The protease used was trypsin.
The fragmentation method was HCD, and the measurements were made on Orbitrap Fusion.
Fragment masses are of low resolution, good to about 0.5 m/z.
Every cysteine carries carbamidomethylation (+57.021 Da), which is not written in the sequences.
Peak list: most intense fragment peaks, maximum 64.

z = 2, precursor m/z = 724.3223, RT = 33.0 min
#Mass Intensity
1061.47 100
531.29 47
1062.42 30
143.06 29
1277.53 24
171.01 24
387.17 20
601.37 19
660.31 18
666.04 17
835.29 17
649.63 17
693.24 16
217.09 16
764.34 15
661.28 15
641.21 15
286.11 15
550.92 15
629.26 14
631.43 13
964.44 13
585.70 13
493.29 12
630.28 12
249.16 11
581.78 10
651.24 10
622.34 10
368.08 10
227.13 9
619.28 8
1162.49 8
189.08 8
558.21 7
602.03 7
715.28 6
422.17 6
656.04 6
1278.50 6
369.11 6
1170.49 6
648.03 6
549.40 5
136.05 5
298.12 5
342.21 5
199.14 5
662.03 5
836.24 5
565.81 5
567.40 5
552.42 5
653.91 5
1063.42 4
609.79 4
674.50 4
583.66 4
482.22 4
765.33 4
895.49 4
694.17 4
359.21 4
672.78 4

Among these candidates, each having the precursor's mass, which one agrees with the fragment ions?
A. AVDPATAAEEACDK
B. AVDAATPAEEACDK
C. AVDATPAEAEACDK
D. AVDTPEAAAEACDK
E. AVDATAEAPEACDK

D
A count of matched b and y ions gives 8 for A, 8 for B, 9 for C, 16 for D and 8 for E.

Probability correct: 99%
Matched peaks: y3 +CDK at 422.17, y4 +A at 493.29, y5 +E at 622.34, y6 +A at 693.24, y7 +A at 764.34, y8 +A at 835.29, y9 +E at 964.44, y10 +P at 1061.47, y10²⁺ at 531.29, y11 +T at 1162.49, y11²⁺ at 581.78, y12 +D at 1277.53, b2 +AV at 171.01, b3 +D at 286.11, b4 +T at 387.17, a2 at 143.06, a4 at 359.21, p-H2O²⁺ at 715.28, y6 isotope at 694.17, y7 isotope at 765.33, y8 isotope at 836.24, y10 isotope at 1062.42, y12 isotope at 1278.50